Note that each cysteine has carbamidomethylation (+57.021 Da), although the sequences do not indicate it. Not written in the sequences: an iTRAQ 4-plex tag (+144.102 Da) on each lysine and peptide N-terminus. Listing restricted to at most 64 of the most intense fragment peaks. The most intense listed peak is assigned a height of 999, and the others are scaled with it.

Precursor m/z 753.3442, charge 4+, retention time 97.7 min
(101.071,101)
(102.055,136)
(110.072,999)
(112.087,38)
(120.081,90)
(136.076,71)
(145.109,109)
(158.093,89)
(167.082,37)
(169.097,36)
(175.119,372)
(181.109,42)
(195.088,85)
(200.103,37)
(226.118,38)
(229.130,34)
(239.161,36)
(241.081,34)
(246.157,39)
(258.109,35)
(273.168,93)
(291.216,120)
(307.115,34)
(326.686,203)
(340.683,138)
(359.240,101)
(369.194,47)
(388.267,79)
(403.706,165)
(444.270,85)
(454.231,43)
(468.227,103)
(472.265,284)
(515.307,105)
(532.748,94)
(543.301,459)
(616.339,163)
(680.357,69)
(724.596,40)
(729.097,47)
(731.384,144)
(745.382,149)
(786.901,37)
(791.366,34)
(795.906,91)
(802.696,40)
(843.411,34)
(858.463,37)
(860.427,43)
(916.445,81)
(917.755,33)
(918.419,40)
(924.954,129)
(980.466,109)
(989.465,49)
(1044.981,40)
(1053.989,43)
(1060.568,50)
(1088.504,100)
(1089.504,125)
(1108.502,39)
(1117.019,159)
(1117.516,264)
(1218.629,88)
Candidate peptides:
* QAQAHGS[+79.9663]EEEEESRSATTLEQEIAR (0.99)
Modifications: phosphorylation on S7; Molecular formula: C115[13C]3H193N37[15N]O52P; Calculated monoisotopic mass: 3009.3435 Da; Mass error: +1.4 ppm; Share of listed intensity explained: 81%; Precursor neutral mass: 3009.348 Da; Order not shown by the fragments: A2-Q3, S13-R14, S15-A16, Q21-E22
Annotated peaks: 101.071 -> immonium Q, 102.055 -> immonium E, 110.072 -> immonium H, 112.087 -> immonium R-NH3, 145.109 -> whole tag, 158.093 -> y1-NH3, 175.119 -> y1, 195.088 -> int. HG, 200.103 -> int. AQ, 229.130 -> y2-NH3, 246.157 -> y2, 258.109 -> int. EQ, 273.168 -> b1, 340.683 -> b5 2+, 359.240 -> y3, 369.194 -> b6 2+, 403.706 -> b7-H3PO4 2+, 444.270 -> a3, 468.227 -> b8-H3PO4 2+, 472.265 -> b3, 515.307 -> a4, 532.748 -> b9-H3PO4 2+, 543.301 -> b4, 616.339 -> y5, 680.357 -> b5, 731.384 -> y13 2+, 745.382 -> y6, 786.901 -> y14-H2O 2+, 795.906 -> y14 2+, 858.463 -> y7, 860.427 -> y15 2+, 916.445 -> y16-NH3 2+, 924.954 -> y16 2+, 980.466 -> y17-H2O 2+, 989.465 -> y17 2+, 1044.981 -> y18-H2O 2+, 1053.989 -> y18 2+, 1060.568 -> y9, 1088.504 -> y19-H3PO4 2+, 1117.019 -> y20-H3PO4 2+, 1117.516 -> y20-H3PO4 2+ isotope, 1218.629 -> y11

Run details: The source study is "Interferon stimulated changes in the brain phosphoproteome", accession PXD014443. The origin of the sample is Mus musculus. The study asks how type I interferon (IFN-α) changes protein phosphorylation in the brain. Primary mouse microglia and astrocytes were treated with IFN-α for 0, 5, 15 and 30 min, and cerebella of transgenic GIFN39 mice with brain-targeted IFN-α production were compared with wild-type mice. Conditions were multiplexed with isobaric labels, and peptides were split into phospho-enriched and non-phosphorylated populations with HILIC fractionation. Recorded for this sample: material: primary astrocytes; extract: singly phosphorylated peptides; fraction: 2. The enzyme used for digestion was trypsin. The instrument was Q Exactive.